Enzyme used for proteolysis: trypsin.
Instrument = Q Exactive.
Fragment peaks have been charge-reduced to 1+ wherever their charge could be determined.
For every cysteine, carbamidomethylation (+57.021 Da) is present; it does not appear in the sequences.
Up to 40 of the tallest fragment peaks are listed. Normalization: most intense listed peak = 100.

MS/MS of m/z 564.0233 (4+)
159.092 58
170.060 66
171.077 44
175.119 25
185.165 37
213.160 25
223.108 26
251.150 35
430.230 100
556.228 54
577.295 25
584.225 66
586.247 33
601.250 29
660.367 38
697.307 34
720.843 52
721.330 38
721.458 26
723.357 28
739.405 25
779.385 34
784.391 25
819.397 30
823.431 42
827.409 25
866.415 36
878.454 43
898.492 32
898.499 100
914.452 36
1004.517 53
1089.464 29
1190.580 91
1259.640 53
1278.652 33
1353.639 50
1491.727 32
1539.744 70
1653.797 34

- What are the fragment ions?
  430.230 is y4, 1190.580 is y11, 1539.744 is y14, 584.225 is b4-NH3, 159.092 is immonium W, 1004.517 is y9, 720.843 is y13^2, 1353.639 is y12, 697.307 is b5-NH3, 819.397 is y7, 601.250 is b4, 577.295 is y5

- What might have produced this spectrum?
  WYNHIVSYGEGKQNFPGEK, 99%